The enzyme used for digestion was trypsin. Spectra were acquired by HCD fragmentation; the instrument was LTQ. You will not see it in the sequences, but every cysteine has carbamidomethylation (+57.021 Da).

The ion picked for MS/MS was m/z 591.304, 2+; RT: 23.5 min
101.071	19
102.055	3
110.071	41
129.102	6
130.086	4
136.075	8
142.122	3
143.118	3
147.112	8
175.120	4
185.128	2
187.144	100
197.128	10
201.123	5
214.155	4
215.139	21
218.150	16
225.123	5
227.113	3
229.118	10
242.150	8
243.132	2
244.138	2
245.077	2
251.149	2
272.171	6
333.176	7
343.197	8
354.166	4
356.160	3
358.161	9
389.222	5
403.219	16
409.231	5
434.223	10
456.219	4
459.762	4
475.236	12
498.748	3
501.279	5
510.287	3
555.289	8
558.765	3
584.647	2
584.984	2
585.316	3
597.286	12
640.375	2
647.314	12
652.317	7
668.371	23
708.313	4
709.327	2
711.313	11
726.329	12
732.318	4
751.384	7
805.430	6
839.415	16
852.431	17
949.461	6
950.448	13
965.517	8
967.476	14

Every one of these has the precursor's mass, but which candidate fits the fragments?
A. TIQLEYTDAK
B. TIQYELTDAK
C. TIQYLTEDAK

A, that is, TIQLEYTDAK.

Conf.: secure
Peaks accounted for:
101.071,immonium Q
102.055,immonium E
129.102,y1-H2O
130.086,y1-NH3
136.075,immonium Y
147.112,y1
187.144,a2
197.128,b2-H2O
201.123,y2-NH3
214.155,int(IQ-CO)
215.139,b2
218.150,y2
225.123,int(LE-H2O)
242.150,int(IQ)
243.132,int(LE)
333.176,y3
343.197,b3
434.223,y4
475.236,y8-H2O++
597.286,y5
708.313,y6-H2O
726.329,y6
839.415,y7
949.461,y8-H2O
950.448,y8-NH3
967.476,y8